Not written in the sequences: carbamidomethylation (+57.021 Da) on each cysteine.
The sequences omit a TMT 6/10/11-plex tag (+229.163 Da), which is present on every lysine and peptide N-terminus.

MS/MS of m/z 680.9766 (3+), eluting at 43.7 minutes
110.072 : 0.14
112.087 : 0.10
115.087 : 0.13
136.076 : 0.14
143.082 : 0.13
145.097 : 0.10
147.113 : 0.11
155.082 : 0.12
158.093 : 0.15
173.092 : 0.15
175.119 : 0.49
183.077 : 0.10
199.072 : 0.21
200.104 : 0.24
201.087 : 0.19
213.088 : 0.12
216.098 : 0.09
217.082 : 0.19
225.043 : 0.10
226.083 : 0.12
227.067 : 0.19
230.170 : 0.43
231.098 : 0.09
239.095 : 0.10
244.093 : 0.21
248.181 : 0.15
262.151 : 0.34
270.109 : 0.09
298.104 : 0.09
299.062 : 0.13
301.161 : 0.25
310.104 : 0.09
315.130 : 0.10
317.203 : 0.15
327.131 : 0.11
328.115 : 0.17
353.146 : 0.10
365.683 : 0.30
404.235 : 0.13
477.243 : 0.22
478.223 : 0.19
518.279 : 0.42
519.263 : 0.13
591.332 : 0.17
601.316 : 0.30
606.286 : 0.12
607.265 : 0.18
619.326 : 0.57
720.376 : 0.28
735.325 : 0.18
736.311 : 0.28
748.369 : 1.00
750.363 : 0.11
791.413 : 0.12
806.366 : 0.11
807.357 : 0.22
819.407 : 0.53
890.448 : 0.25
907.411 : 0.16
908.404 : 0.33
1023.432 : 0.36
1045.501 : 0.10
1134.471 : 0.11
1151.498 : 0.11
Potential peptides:
- SSNTEAAQDTAEESQ[+0.9840]SR 0.85
Monoisotopic mass: 2039.9082 Da
Matched intensity: 73%
Cleavages seen: 15 of 16
Species: Drosophila melanogaster
Precursor neutral mass: 2039.908 Da
Stretches of unproven order: S14-Q15
What each peak is: 112.087 [imm R-NH3], 115.087 [int AA-CO], 143.082 [int AA], 145.097 [int TA-CO], 155.082 [int TA-H2O], 158.093 [y1-NH3], 173.092 [int TA], 175.119 [y1], 183.077 [int EA-H2O], 199.072 [int DT-H2O], 200.104 [int AQ], 201.087 [int EA], 213.088 [int TE-H2O], 216.098 [int NT], 217.082 [int DT], 230.170 [cleaved tag], 231.098 [int TE], 244.093 [int QD], 262.151 [y2], 315.130 [int AQD], 317.203 [b1], 404.235 [b2], 478.223 [y4], 518.279 [b3], 591.332 [a4], 601.316 [b4-H2O], 607.265 [y5], 619.326 [b4], 720.376 [a5], 736.311 [y6], 748.369 [b5], 791.413 [a6], 807.357 [y7], 819.407 [b6], 890.448 [b7], 908.404 [y8], 1023.432 [y9], 1134.471 [y10-NH3], 1151.498 [y10]

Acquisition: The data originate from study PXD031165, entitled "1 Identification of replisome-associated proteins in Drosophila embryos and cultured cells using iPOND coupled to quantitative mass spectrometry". The sample derives from Drosophila melanogaster. Conditions of this sample: extract: iPOND streptavidin pull-down of EdU-labelled nascent chromatin; multiplexed conditions: EdU pulse and thymidine chase replicates. Proteolytic enzyme: trypsin. Fragmentation | HCD.